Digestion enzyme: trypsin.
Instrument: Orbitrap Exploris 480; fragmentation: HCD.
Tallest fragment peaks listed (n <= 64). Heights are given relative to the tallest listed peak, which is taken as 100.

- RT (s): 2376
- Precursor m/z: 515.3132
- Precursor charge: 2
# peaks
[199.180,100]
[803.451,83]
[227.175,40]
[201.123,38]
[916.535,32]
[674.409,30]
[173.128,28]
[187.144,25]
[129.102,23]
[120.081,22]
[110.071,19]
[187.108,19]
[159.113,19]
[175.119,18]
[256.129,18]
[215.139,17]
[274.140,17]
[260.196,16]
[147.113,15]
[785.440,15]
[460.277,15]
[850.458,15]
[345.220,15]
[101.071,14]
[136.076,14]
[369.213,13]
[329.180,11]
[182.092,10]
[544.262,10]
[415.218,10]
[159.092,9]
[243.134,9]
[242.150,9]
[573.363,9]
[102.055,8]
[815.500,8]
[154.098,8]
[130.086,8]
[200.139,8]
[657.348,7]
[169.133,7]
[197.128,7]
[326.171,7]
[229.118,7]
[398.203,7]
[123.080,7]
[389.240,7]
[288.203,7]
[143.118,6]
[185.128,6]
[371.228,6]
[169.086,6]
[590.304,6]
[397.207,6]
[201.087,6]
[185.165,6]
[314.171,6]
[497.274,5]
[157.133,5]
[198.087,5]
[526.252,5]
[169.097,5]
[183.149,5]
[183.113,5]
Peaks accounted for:
147.11,y1 +K
260.20,y2 +I
389.24,y3 +E
460.28,y4 +A
573.36,y5 +L
674.41,y6 +T
803.45,y7 +E
916.54,y8 +L
227.18,b2 +IL
129.10,y1-18
130.09,y1-17
371.23,y3-18
785.44,y7-18
199.18,a2
314.17,int LAE
415.22,int ETLA
102.06,imm E
Putative IDs:
1. ILETLAEIK (0.99)
Error: +0.1 ppm; Share of listed intensity explained: 45%; Bond coverage: 8 of 8; Observed mass: 1028.612 Da